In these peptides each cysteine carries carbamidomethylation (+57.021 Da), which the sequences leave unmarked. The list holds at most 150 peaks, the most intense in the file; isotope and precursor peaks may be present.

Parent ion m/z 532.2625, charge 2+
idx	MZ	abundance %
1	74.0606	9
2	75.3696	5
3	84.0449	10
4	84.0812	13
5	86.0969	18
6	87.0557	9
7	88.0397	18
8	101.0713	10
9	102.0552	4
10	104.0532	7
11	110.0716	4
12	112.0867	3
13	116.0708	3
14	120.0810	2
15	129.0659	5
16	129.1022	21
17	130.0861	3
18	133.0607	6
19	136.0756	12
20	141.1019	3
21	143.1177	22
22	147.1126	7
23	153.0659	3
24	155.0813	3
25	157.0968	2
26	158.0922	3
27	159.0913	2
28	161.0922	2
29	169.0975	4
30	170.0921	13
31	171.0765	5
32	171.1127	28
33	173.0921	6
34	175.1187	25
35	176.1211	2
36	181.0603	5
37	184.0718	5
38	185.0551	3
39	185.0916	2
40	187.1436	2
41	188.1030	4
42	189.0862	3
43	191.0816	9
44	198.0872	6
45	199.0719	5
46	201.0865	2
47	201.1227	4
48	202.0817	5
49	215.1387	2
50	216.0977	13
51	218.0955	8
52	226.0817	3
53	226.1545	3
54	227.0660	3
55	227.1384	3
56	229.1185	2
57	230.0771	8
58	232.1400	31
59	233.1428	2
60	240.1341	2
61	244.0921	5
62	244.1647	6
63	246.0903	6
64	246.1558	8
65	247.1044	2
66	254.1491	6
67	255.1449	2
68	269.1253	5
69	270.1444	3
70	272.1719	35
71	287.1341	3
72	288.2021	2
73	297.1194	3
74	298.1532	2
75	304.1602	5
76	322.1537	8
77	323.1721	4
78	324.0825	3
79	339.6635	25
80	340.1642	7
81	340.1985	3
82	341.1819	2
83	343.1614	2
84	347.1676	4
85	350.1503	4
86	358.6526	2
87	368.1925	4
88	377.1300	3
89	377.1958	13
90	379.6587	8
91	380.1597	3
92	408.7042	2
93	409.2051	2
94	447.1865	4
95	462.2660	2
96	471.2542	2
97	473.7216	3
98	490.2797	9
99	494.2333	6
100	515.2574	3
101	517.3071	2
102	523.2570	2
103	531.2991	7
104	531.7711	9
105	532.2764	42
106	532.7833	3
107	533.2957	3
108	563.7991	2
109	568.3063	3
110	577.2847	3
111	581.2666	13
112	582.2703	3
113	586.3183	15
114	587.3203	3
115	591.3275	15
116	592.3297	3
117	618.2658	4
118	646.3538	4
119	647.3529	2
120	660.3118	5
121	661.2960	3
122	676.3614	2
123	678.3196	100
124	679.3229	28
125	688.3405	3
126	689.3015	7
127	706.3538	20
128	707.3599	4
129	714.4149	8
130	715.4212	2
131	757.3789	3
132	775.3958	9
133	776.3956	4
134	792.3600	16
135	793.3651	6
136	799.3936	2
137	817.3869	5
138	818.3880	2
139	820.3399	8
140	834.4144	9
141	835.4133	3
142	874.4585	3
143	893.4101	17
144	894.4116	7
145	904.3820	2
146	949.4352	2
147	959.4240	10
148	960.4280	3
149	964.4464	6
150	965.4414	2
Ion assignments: [(74.0606, "imm T"), (87.0557, "imm N"), (88.0397, "imm D"), (112.0867, "imm R-NH3"), (120.0810, "imm F"), (143.1177, "a2"), (158.0922, "y1-NH3"), (171.1127, "b2"), (175.1187, "y1"), (176.1211, "y1 isotope"), (232.1400, "y2"), (233.1428, "y2 isotope"), (244.1647, "a3"), (254.1491, "b3-H2O"), (269.1253, "internal ATN-H2O"), (287.1341, "internal ATN"), (339.6635, "y6²⁺"), (340.1642, "y6²⁺ isotope"), (347.1676, "y3"), (368.1925, "b4-H2O"), (447.1865, "internal PSFD"), (473.7216, "y9-H2O²⁺"), (494.2333, "y4"), (523.2570, "prec-H2O²⁺"), (581.2666, "y5"), (582.2703, "y5 isotope"), (660.3118, "y6-H2O"), (661.2960, "y6-NH3"), (678.3196, "y6"), (679.3229, "y6 isotope"), (792.3600, "y7"), (793.3651, "y7 isotope"), (893.4101, "y8"), (894.4116, "y8 isotope"), (964.4464, "y9"), (965.4414, "y9 isotope")]
Proposed peptide: VATNPSFDGR, probability 99%
Modifications: none
Formula: C45H70N14O16
Mass error: +1.0 ppm
Intensity explained: 40%
Bond coverage: 9 of 9
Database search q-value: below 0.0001
From protein: Atlastin-2 (Atl2, Q6PA06)
Residues: 303-312
Neutral mass: 1062.510 Da
Order not fixed by the main ion series: none
Another precursor seems to contribute: NMMAACDPR, 2+, precursor 533.22. Ions: b2 246.0903, y2 272.1719, b3 377.1300, y5 618.2658, y6 689.3015, y7 820.3399

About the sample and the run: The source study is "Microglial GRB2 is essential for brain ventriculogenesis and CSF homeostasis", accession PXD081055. The sample was sourced from Mus musculus. Sample details: material: whole brain; genotype: microglia-specific Grb2 knockout (Cx3cr1-Cre Grb2 fl/fl); health: hydrocephalus. Digestion enzyme: trypsin. Fragmentation by HCD; spectra measured on Q Exactive Plus.